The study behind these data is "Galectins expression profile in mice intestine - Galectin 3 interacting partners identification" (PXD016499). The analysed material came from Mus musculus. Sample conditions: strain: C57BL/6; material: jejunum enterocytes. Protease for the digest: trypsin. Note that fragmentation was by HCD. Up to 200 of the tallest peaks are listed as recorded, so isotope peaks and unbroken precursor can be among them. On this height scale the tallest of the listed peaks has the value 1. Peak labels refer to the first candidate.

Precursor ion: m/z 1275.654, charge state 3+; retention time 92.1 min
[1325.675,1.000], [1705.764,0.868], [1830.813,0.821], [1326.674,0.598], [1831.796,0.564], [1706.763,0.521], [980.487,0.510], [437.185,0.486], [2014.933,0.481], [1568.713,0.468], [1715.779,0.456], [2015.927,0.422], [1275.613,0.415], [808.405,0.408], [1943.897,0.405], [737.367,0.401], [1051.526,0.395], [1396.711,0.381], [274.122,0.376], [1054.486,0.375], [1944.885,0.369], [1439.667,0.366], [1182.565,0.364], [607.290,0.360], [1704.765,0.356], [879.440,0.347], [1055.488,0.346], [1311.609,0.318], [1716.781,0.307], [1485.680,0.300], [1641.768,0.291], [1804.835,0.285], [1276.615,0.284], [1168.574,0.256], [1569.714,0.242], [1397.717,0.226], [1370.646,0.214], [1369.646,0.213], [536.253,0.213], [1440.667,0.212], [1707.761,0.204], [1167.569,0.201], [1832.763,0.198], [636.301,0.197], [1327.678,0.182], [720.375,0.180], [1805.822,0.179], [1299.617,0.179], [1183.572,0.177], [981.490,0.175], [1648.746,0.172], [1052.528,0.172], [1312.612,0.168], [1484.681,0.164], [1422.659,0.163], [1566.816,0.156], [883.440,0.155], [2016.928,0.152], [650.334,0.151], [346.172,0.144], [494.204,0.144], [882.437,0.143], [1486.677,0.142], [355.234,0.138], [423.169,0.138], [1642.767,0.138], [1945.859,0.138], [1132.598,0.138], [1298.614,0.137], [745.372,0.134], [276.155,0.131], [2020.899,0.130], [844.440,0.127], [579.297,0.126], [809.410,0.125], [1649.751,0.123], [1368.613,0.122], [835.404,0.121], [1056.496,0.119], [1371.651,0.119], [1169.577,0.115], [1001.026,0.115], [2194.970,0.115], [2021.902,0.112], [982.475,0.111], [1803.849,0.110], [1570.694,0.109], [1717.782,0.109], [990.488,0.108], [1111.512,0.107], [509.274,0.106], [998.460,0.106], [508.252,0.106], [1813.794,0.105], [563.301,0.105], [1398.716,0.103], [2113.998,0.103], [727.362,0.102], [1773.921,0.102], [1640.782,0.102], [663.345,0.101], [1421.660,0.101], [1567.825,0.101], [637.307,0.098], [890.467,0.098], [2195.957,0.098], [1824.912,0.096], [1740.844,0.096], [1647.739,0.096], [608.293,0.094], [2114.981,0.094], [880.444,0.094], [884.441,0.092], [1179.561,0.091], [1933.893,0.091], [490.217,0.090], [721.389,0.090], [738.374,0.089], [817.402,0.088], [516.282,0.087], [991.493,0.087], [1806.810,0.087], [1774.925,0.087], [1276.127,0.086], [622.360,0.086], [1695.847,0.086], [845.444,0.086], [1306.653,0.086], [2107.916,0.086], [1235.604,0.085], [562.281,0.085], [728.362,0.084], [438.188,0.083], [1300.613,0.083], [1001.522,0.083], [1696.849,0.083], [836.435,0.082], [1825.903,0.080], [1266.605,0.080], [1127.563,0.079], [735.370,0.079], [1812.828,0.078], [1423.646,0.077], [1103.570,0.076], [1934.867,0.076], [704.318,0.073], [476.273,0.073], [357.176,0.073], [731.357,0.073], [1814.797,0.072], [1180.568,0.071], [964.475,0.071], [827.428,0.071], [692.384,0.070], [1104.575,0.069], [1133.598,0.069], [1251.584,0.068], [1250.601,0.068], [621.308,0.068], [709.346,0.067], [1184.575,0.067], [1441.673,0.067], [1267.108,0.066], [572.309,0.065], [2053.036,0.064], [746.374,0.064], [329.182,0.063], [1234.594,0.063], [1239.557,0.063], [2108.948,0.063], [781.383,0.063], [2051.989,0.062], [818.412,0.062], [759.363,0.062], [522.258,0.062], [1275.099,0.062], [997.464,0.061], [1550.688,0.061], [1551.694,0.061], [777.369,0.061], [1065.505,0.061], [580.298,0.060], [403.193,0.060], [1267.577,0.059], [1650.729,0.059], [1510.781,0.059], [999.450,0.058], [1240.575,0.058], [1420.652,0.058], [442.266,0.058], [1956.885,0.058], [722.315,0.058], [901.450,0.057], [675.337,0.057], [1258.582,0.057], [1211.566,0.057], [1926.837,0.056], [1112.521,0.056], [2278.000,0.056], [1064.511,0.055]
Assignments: 329.182 is y3-NH3 | 357.176 is b4 | 509.274 is y4 | 622.360 is y5 | 663.345 is y11++ | 759.363 is b8-H2O | 777.369 is b8 | 781.383 is b15++ | 836.435 is y7 | 890.467 is b9 | 1001.026 is b19++ | 1001.522 is b19++ 13C | 1127.563 is y9 | 1132.598 is b11 | 1133.598 is b11 13C | 1325.675 is y11 | 1326.674 is y11 13C | 1327.678 is y11 13C2 | 1396.711 is y12 | 1397.717 is y12 13C | 1398.716 is y12 13C2 | 1566.816 is y14 | 1567.825 is y14 13C | 1695.847 is y15 | 1696.849 is y15 13C | 1773.921 is b17 | 1774.925 is b17 13C | 1824.912 is y16 | 1825.903 is y16 13C | 2051.989 is y18
Ranked matches:
  VAADTFTALKNPNAM[Oxidation]LVNLEEGLAPTYQDVLYQAK	fairly high, 90%
Molecular formula: C171H270N42O55S
Calculated monoisotopic mass: 3823.9342 Da
Explained intensity: 14%
Backbone bonds with an ion: 15 of 34
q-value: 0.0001
Probably mixed in: LC[Carbamidomethyl]YVALDFEQEMATAASSSSLEK (2+, m/z 1275.59): 274.122 is b2 | 276.155 is y2 | 437.185 is b3 | 476.273 is y4 | 536.253 is b4 | 563.301 is y5 | 607.290 is b5 | 650.334 is y6 | 720.375 is b6 | 737.367 is y7 | 808.405 is y8 | 835.404 is b7 | 879.440 is y9 | 980.487 is y10 | 982.475 is b8 | 1051.526 is y11 | 1111.512 is b9 | 1182.565 is y12 | 1311.609 is y13 | 1368.613 is b11 | 1439.667 is y14 | 1568.713 is y15 | 1570.694 is b13 | 1715.779 is y16 | 1830.813 is y17 | 1943.897 is y18 | 2014.933 is y19 | 2113.998 is y20